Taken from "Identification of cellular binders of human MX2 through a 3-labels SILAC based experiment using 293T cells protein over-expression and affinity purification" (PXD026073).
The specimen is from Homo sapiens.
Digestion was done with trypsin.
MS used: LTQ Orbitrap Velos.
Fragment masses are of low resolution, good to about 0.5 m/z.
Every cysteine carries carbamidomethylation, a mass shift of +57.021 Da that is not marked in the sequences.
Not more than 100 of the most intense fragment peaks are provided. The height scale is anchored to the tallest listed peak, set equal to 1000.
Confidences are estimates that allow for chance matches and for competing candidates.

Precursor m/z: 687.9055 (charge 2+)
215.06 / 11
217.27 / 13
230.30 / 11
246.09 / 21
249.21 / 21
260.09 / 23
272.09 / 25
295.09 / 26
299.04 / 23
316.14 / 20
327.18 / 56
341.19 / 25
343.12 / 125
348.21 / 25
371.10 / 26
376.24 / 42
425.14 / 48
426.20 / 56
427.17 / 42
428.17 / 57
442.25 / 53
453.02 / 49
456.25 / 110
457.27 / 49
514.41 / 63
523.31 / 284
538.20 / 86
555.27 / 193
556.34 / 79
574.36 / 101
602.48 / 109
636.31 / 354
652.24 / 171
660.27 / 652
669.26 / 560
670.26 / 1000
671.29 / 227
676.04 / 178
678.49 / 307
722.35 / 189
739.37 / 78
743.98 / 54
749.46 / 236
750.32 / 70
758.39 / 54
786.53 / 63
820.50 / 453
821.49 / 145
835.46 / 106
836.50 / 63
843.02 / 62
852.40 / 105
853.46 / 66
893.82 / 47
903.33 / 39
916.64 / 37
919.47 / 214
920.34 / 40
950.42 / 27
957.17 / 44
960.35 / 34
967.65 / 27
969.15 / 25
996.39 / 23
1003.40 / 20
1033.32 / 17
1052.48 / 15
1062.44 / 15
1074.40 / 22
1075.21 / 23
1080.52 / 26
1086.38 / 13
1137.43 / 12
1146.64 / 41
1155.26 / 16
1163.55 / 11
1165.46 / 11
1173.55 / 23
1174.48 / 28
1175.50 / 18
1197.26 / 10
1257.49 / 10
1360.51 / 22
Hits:
* LDNLVAILDINR[+6.0201]: very strong, 99%
Mods: a heavy SILAC label on R12
Elemental formula: C54[13C]6H105N17O19
Calculated monoisotopic mass: 1373.7974 Da
Precursor mass error: -0.7 ppm
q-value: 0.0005
From protein: Transketolase (TKT, P29401)
Protein positions: 175-186
Protein's organism: Homo sapiens
Precursor neutral mass: 1373.796 Da
Order taken from the database: L1-D2, N11-R12
Ions assigned: 295.09 [y(2)] | 343.12 [b(3)] | 428.17 [a(4)] | 456.25 [b(4)] | 523.31 [y(4)] | 538.20 [b(5)-NH3] | 555.27 [b(5)] | 556.34 [b(5) isotope] | 636.31 [y(5)] | 678.49 [prec-H2O^2] | 722.35 [b(7)-NH3] | 739.37 [b(7)] | 749.46 [y(6)] | 750.32 [y(6) isotope] | 820.50 [y(7)] | 821.49 [y(7) isotope] | 835.46 [b(8)-NH3] | 836.50 [b(8)-NH3 isotope] | 852.40 [b(8)] | 853.46 [b(8) isotope] | 919.47 [y(8)] | 920.34 [y(8) isotope] | 950.42 [b(9)-NH3] | 967.65 [b(9)] | 1080.52 [b(10)] | 1146.64 [y(10)]